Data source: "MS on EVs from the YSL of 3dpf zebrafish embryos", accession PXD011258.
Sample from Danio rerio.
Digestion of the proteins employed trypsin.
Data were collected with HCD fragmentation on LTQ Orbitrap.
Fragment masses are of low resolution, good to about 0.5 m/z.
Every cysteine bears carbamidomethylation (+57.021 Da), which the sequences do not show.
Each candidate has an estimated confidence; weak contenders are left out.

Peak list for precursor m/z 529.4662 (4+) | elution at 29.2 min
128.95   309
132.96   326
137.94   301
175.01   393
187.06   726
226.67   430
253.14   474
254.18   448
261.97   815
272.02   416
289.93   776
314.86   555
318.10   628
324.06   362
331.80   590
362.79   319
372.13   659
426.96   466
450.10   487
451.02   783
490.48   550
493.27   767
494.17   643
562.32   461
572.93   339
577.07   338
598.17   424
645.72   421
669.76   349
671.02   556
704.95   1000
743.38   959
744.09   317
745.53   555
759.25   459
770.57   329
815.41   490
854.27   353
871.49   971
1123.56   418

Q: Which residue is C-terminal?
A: That is arginine (R).

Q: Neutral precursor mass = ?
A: The m/z less the proton mass (1.00728), all multiplied by 4, is 2113.836 Da.

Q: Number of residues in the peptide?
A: Length: 17 residues.

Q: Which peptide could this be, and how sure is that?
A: CECQEGEVDHQHLSACR
Posterior probability: 99%

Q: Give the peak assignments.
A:
a1: 132.96
y1: 175.01
b3: 450.10
y4: 493.27
y9²⁺: 562.32
y12²⁺: 704.95
y6: 743.38
y7: 871.49
y9: 1123.56

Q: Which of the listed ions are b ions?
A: b3.

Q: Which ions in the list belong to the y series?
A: y1, y4, y6, y7, y9 and y12.

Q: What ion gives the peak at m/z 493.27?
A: Peak at m/z 493.27, assigned y4: the last 4 residues (SACR), charge 1+.

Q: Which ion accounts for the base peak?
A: It is y12²⁺ at m/z 704.95: the last 12 residues (GEVDHQHLSACR), charge 2+.